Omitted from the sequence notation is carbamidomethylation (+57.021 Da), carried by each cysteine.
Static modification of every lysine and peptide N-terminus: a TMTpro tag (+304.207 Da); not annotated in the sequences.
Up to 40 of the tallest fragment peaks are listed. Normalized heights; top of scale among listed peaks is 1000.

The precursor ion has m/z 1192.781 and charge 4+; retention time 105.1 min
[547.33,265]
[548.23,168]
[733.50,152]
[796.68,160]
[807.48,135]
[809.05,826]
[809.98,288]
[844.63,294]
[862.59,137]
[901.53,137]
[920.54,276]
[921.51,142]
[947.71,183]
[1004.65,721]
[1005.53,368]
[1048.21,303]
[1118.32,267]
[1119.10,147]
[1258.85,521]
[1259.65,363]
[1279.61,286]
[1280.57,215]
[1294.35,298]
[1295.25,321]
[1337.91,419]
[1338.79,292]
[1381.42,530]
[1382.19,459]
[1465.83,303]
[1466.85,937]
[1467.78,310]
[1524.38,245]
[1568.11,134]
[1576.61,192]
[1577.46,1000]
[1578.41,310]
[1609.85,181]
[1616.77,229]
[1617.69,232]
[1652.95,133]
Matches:
1. NQPYIDDEWSGLN[Deamidated]GLSSADPNSDWNAPAEEWGNWVDEER | 25%
2. NQPYIDDEWSGLNGLSSADPN[Deamidated]SDWNAPAEEWGNWVDEER | 5%
3. another sequence or form | 70%
The doubt is over which residue is modified.
Precursor neutral mass: 4767.095 Da
Labelled peaks for the first candidate: {"547.33": "b2+", "548.23": "y4+", "733.50": "b9++", "807.48": "b4+", "809.05": "y13++", "844.63": "y14++", "901.53": "y15++", "920.54": "b5+", "921.51": "b5+ iso1", "1004.65": "y8+ or b15++", "1048.21": "b16++", "1258.85": "y21++", "1279.61": "b8+", "1280.57": "b8+ iso1", "1294.35": "y22++", "1337.91": "y23++", "1381.42": "y24++", "1465.83": "b9+ or y26++", "1576.61": "b26++", "1609.85": "b11+", "1616.77": "y13+", "1617.69": "y13+ iso1"}

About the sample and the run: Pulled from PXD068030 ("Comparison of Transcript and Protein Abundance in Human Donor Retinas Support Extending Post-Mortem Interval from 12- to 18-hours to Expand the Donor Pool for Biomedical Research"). The sample material stems from Homo sapiens. For digestion, trypsin was used. MS instrument: Orbitrap Eclipse | fragmentation: CID. Expect fragment mass errors of up to 0.5 m/z.